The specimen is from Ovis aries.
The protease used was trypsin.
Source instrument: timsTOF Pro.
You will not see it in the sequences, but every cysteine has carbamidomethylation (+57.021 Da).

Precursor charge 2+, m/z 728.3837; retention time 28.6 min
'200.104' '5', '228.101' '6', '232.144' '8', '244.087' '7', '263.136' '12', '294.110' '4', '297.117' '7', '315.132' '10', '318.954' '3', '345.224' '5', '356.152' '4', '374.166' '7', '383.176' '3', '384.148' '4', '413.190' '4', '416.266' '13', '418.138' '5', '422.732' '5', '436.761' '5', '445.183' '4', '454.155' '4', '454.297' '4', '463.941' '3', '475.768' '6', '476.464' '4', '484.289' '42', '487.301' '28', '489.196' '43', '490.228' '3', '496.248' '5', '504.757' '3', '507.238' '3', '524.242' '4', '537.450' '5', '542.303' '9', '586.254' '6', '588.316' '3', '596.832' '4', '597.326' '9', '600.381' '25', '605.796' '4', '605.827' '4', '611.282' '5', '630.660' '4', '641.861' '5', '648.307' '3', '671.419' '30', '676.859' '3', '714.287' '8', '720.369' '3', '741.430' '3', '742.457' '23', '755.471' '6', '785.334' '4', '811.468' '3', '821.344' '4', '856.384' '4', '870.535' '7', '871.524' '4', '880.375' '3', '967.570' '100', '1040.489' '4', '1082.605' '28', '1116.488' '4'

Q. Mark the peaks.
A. {"232.144": "y2+ +GR", "345.224": "y3+ +L", "416.266": "y4+ +A", "487.301": "y5+ +A", "600.381": "y6+ +L", "671.419": "y7+ +A", "742.457": "y8+ +A", "967.570": "y10+ +PQ", "484.289": "y10++", "1082.605": "y11+ +D", "605.827": "y12++ +Q", "374.166": "b4+", "489.196": "b5+ +D", "586.254": "b6+ +P", "785.334": "b8+ +QA", "856.384": "b9+ +A", "1040.489": "b11+ +LA", "475.768": "y10-NH3++", "596.832": "y12-H2O++", "597.326": "y12-NH3++", "228.101": "b3-H2O+", "356.152": "b4-H2O+", "200.104": "internal AQ", "315.132": "internal AQD"}

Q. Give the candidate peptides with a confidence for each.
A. SSAQDPQAALAALGR
Estimated probability: 0.99
Also possible: none in contention

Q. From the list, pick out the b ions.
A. b4, b5, b6, b8, b9 and b11.

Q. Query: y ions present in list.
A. y2, y3, y4, y5, y6, y7, y8, y10, y11 and y12.

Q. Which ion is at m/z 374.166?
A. mz=374.166; ion=b4+; description=the first 4 residues (SSAQ), charge 1+

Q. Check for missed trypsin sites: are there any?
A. The peptide contains none.